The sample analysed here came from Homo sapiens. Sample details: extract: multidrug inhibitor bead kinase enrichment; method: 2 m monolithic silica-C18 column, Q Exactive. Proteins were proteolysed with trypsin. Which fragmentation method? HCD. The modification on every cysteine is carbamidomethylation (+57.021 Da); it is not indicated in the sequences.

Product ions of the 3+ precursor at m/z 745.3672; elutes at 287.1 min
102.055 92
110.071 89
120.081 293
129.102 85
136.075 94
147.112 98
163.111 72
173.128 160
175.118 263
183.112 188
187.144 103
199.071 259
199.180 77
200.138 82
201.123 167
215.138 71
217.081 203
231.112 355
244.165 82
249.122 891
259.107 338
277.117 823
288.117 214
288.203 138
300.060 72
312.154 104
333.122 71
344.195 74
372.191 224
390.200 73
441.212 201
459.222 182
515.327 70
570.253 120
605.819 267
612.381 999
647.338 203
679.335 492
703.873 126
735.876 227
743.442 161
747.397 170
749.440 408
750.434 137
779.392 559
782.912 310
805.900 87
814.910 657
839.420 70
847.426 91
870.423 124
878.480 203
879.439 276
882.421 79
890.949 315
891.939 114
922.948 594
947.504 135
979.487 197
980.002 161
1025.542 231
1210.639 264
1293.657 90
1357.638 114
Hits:
* EFLSEASIM[Oxidation]GQFEHPNIIR [99%]
PTMs: oxidation on M9
Elemental formula: C99H152N26O31S
Calculated mass: 2233.0838 Da
Precursor error: -1.8 ppm
Share of listed intensity explained: 81%
Observed mass: 2233.080 Da
Residues the ladder does not order: E1-F2, G10-Q11, N16-I17
Labelled peaks:
102.055 92 a1
110.071 89 immonium H
120.081 293 immonium F
129.102 85 unassigned
136.075 94 unassigned
147.112 98 unassigned
163.111 72 unassigned
173.128 160 int(LS-CO)
175.118 263 y1
183.112 188 int(LS-H2O)
187.144 103 unassigned
199.071 259 int(SE-H2O)
199.180 77 unassigned
200.138 82 unassigned
201.123 167 int(LS)
215.138 71 unassigned
217.081 203 int(SE)
231.112 355 unassigned
244.165 82 unassigned
249.122 891 a2
259.107 338 b2-H2O
277.117 823 b2
288.117 214 int(SEA)
288.203 138 y2
300.060 72 unassigned
312.154 104 unassigned
333.122 71 int(M[Oxidation]GQ)
344.195 74 unassigned
372.191 224 b3-H2O
390.200 73 b3
441.212 201 unassigned
459.222 182 b4-H2O
515.327 70 y4
570.253 120 unassigned
605.819 267 y10²⁺
612.381 999 y5
647.338 203 y11-CH4SO²⁺
679.335 492 y11²⁺
703.873 126 y12-CH4SO²⁺
735.876 227 y12²⁺
743.442 161 unassigned
747.397 170 y13-CH4SO²⁺
749.440 408 y6
750.434 137 unassigned
779.392 559 y13²⁺
782.912 310 y14-CH4SO²⁺
805.900 87 y14-H2O²⁺
814.910 657 y14²⁺
839.420 70 unassigned
847.426 91 unassigned
870.423 124 y15-H2O²⁺
878.480 203 y7
879.439 276 y15²⁺
882.421 79 unassigned
890.949 315 y16-CH4SO²⁺
891.939 114 unassigned
922.948 594 y16²⁺
947.504 135 unassigned
979.487 197 y17²⁺
980.002 161 unassigned
1025.542 231 y8
1210.639 264 y10
1293.657 90 y11-CH4SO
1357.638 114 unassigned